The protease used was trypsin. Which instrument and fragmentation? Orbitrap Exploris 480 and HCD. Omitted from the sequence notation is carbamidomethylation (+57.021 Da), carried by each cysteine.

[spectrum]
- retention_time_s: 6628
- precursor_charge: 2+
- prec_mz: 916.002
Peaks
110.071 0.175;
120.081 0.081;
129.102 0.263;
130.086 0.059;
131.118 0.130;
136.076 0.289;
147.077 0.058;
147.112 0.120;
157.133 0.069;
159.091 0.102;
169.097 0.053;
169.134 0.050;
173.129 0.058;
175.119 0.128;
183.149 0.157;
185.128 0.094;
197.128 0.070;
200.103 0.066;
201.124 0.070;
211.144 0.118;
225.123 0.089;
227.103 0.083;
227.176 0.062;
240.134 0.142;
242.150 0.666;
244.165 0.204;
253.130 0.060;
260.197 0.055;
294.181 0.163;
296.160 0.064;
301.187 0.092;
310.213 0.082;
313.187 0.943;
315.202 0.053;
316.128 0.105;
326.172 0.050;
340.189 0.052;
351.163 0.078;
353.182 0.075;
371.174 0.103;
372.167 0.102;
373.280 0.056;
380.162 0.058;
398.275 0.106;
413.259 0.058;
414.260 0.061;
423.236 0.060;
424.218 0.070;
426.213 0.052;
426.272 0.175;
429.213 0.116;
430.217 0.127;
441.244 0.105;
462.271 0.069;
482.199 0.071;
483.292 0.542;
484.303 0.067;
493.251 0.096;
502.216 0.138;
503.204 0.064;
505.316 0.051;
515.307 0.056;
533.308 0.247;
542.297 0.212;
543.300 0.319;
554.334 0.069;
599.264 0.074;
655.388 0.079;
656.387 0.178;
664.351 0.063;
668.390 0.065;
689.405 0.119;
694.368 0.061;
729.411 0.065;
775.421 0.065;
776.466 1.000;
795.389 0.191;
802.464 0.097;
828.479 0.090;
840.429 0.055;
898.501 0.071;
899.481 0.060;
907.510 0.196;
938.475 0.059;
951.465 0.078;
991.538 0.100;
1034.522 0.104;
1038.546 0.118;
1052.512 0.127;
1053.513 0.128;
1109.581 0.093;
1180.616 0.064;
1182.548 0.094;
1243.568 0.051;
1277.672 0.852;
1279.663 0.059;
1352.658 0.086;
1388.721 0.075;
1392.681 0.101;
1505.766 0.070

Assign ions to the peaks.
147.11 (y1 +K) | 244.17 (y2 +P) | 315.20 (y3 +A) | 483.29 (y5 +PA) | 776.47 (y8 +PPV) | 907.51 (y9 +M) | 1038.55 (y10 +M) | 1109.58 (y11 +A) | 1180.62 (y12 +A) | 1277.67 (y13 +P) | 242.15 (b2 +LQ) | 313.19 (b3 +A) | 426.27 (b4 +L) | 554.33 (b5 +Q) | 129.10 (y1-H2O) | 130.09 (y1-NH3) | 225.12 (b2-NH3) | 296.16 (b3-NH3) | 398.28 (a4) | 157.13 (int AL-CO) | 169.10 (int PA) | 169.13 (int PV-CO) | 185.13 (int AL) | 197.13 (int PV) | 200.10 (int QA) | 240.13 (int PAA) | 294.18 (int PPV) | 371.17 (int PAAM) | 441.24 (int QALQ) | 462.27 (int PPVPA) | 502.22 (int PAAMM) | 533.31 (int PPVPAA) | 599.26 (int PAAMMP)

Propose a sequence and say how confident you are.
LQALQPAAMMPPVPAAPK [very high, 99%]

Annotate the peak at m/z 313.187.
m/z 313.187 = b3; the first 3 residues (LQA), charge 1+.

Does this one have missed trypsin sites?
No missed sites.